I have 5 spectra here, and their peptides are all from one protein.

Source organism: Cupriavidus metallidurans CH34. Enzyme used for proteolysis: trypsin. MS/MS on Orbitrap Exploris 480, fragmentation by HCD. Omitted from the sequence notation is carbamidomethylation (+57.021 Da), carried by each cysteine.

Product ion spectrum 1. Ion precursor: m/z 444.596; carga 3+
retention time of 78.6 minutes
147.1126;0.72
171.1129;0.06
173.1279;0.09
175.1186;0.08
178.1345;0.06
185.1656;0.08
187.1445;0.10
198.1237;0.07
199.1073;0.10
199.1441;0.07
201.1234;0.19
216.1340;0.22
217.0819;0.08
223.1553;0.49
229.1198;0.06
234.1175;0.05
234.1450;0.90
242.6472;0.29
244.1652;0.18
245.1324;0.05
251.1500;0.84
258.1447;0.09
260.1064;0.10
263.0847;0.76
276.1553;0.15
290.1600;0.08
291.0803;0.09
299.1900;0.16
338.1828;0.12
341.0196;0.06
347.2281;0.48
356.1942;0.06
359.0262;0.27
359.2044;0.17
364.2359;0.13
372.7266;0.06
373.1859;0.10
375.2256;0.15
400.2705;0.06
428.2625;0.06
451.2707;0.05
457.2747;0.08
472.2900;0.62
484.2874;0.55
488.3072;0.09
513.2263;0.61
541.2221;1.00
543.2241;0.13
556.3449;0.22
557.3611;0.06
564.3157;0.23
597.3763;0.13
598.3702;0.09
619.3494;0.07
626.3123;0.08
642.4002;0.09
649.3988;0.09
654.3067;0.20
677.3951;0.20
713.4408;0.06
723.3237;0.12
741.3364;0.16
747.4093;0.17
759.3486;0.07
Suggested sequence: RTTLIGAMLVEK
Confidence: 99%
Other possibilities: nothing close
Peak annotations: 147.1126 -> y1, 258.1447 -> y2-18, 276.1553 -> y2, 359.2044 -> b3, 375.2256 -> y3, 472.2900 -> b4, 488.3072 -> y4, 619.3494 -> y5, 642.4002 -> b6, 713.4408 -> b7, 747.4093 -> y7

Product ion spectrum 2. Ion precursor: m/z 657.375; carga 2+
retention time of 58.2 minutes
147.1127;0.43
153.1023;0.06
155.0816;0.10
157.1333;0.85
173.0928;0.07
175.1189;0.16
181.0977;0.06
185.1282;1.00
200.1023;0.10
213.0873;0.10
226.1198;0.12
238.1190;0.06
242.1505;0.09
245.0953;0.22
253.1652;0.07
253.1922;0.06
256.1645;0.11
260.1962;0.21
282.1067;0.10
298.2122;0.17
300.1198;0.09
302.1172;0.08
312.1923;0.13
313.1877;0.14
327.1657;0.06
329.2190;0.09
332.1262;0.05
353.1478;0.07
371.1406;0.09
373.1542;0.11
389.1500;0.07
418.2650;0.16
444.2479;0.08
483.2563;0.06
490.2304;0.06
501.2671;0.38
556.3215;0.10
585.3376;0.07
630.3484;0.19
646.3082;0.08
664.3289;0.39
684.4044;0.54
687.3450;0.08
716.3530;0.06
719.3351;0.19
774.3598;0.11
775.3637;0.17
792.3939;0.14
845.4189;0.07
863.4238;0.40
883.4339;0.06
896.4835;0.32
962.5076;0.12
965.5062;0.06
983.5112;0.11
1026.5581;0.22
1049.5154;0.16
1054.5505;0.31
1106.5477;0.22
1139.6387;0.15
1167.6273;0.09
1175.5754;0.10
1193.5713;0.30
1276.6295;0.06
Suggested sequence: LRDSLVPDSALK
Confidence: 99%
Other possibilities: nothing close
Peak annotations: 147.1127 -> y1, 253.1652 -> b2-17, 260.1962 -> y2, 282.1067 -> internal PDS-18, 300.1198 -> internal PDS, 418.2650 -> y4, 483.2563 -> b9-18(2+), 585.3376 -> b5, 630.3484 -> y6, 684.4044 -> b6, 896.4835 -> b8, 965.5062 -> b9-18, 983.5112 -> b9, 1026.5581 -> a10, 1054.5505 -> b10, 1139.6387 -> a11, 1167.6273 -> b11

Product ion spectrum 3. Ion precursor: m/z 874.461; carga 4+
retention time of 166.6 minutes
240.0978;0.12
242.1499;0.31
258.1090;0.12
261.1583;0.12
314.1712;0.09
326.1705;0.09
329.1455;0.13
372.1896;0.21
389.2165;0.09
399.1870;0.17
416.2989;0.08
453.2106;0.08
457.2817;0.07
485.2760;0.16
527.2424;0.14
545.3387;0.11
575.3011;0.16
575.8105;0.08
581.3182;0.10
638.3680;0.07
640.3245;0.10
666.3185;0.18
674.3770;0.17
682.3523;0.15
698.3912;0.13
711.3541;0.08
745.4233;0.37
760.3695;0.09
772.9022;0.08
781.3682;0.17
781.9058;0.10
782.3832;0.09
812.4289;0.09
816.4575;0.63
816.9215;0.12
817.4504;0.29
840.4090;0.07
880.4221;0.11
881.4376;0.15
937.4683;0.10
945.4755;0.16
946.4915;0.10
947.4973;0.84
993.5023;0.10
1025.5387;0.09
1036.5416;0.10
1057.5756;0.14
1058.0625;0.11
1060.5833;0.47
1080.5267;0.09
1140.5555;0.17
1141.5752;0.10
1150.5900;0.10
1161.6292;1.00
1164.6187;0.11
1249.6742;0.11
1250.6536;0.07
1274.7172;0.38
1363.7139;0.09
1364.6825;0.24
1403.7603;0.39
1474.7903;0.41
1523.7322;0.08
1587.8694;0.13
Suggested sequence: QIFLVDTHVNVDPTAEQLAEITIMAAEELKR
Confidence: 99%
Other possibilities: nothing close
Peak annotations: 240.0978 -> internal EQ-18, 242.1499 -> b2, 258.1090 -> internal EQ, 261.1583 -> internal IF, 314.1712 -> internal LAE, 329.1455 -> internal NVD, 372.1896 -> b3-17, 389.2165 -> b3, 399.1870 -> internal PTAE, 416.2989 -> y3, 453.2106 -> internal VDTH, 485.2760 -> b4-17, 527.2424 -> internal PTAEQ, 545.3387 -> y4, 575.3011 -> b10-18(2+), 581.3182 -> y10(2+), 674.3770 -> y5, 682.3523 -> b12-18(2+), 698.3912 -> b6-18, 745.4233 -> y6, 781.9058 -> b14-17(2+), 816.4575 -> y7, 816.9215 -> b15-18(2+), 817.4504 -> b7, 881.4376 -> b16-18(2+), 937.4683 -> b8-17, 945.4755 -> b17-18(2+), 947.4973 -> y8, 1036.5416 -> b9-17, 1057.5756 -> y19(2+), 1060.5833 -> y9, 1150.5900 -> b10-17, 1161.6292 -> y10, 1164.6187 -> y21(2+), 1249.6742 -> b11-17, 1274.7172 -> y11, 1363.7139 -> b12-18, 1364.6825 -> b12-17, 1403.7603 -> y12, 1474.7903 -> y13, 1587.8694 -> y14

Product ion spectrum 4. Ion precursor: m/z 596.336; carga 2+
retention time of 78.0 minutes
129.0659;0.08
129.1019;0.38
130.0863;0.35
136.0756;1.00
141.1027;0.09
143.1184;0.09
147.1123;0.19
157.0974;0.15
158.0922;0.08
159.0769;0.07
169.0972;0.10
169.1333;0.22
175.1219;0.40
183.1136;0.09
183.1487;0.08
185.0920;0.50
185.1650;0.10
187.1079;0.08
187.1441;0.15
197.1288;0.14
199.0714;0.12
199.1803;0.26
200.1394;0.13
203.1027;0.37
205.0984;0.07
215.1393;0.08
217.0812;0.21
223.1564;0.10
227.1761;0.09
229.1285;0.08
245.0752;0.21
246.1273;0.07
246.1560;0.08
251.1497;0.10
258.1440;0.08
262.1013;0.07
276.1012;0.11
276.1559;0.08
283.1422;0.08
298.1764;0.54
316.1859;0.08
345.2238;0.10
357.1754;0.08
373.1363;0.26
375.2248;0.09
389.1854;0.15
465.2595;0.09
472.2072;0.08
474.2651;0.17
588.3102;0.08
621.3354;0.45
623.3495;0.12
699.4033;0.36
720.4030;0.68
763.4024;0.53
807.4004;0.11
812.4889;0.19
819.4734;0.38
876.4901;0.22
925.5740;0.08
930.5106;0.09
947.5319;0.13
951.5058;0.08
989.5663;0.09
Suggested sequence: TTLIGAM[+15.9949]LVEK
Confidence: 99%
Other possibilities: nothing close
Peak annotations: 129.1019 -> y1-18, 130.0863 -> y1-17, 147.1123 -> y1, 185.0920 -> b2-18, 203.1027 -> b2, 258.1440 -> y2-18, 276.1012 -> internal GAM[+15.9949], 276.1559 -> y2, 298.1764 -> b3-18, 316.1859 -> b3, 375.2248 -> y3, 389.1854 -> internal IGAM[+15.9949], 699.4033 -> y7-64, 763.4024 -> y7, 812.4889 -> y8-64, 876.4901 -> y8, 925.5740 -> y9-64, 989.5663 -> y9

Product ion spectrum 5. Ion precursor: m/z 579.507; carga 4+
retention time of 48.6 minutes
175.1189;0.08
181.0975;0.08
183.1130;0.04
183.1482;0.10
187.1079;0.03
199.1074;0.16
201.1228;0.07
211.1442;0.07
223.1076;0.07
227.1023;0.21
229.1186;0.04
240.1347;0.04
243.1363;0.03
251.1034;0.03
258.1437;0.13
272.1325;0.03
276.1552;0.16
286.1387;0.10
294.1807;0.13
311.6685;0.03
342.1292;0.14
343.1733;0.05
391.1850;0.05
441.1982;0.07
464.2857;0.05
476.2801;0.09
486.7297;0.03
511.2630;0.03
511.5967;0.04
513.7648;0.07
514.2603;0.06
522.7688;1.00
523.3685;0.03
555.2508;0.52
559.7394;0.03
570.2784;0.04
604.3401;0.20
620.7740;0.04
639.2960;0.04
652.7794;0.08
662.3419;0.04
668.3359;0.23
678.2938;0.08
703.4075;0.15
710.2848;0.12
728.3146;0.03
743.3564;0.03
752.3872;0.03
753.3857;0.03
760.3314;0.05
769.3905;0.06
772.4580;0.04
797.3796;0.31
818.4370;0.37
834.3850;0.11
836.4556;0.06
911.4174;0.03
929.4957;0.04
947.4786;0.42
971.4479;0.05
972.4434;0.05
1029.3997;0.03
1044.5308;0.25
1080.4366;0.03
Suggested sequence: DRAPDLEVDGEM[+15.9949]HGDSALDEK
Confidence: 99%
Other possibilities: nothing close
Peak annotations: 258.1437 -> y2-18, 272.1325 -> b2, 276.1552 -> y2, 343.1733 -> b3, 391.1850 -> y3, 555.2508 -> b5, 559.7394 -> y10(2+), 620.7740 -> y12-64(2+), 652.7794 -> y12(2+), 662.3419 -> y6, 668.3359 -> b6, 678.2938 -> y13-64(2+), 710.2848 -> y13(2+), 760.3314 -> y7-17, 797.3796 -> b7, 834.3850 -> y8, 971.4479 -> y9, 972.4434 -> y9 M+1

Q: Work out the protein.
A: Fused malic enzyme oxidoreductase phosphotransacetylase (maeB1, Q1LIV8).

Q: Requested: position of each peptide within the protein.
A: RTTLIGAMLVEK (640-651), TTLIGAMLVEK (641-651), QIFLVDTHVNVDPTAEQLAEITIMAAEELKR (695-725), DRAPDLEVDGEMHGDSALDEK (760-780), LRDSLVPDSALK (781-792).

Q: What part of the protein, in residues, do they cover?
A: Residue count: 76 covered of 861 total (9%).